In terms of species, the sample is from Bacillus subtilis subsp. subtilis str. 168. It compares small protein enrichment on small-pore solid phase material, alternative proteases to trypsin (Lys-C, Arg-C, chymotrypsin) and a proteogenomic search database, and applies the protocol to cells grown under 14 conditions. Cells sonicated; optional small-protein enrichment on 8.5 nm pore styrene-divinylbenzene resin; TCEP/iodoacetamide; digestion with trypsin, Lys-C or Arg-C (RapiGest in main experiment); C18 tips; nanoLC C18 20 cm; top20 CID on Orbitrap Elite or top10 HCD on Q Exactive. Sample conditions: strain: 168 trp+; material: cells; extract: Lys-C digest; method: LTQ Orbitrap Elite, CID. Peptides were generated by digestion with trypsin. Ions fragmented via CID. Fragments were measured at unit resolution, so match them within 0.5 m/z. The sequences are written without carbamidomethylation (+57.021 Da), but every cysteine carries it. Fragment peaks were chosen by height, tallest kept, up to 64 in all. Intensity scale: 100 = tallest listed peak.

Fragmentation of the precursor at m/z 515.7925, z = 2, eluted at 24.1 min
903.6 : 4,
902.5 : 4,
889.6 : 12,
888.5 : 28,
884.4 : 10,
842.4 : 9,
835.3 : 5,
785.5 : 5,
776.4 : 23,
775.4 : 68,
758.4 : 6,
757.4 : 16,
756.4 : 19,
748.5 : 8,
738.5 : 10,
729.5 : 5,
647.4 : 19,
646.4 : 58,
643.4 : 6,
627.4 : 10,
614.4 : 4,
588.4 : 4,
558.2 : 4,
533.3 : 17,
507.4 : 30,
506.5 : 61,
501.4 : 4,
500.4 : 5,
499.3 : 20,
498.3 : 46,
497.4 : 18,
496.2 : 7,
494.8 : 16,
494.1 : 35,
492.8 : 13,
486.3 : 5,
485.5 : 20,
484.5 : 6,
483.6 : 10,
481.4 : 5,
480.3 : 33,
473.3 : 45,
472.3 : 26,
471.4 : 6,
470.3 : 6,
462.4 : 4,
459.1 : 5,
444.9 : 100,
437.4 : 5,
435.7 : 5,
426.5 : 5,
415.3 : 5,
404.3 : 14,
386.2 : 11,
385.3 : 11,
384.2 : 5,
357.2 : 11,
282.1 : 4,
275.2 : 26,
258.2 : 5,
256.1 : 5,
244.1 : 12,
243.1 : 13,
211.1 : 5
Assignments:
  256.1 b3
  275.2 y2
  385.3 b4
  404.3 y3
  444.9 y7^2+
  470.3 a5
  480.3 y8^2+ or b5-H2O
  498.3 b5
  499.3 b5 M+1
  506.5 precursor-H2O^2+
  533.3 y4
  627.4 b6
  646.4 y5
  647.4 y5 M+1
  738.5 b7-H2O
  756.4 b7
  775.4 y6
  776.4 y6 M+1
  884.4 b8
  888.5 y7
  889.6 y7 M+1
Match: AAIELEEKK [high, 99%]
Modified residues: none
Monoisotopic mass: 1029.5706 Da
Intensity explained: 58%
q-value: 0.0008
From protein: SPbeta prophage-derived stress response protein SCP1 (yorD, P68575)
Residues: 66-74
Organism: Bacillus subtilis
Residues the ladder does not order: none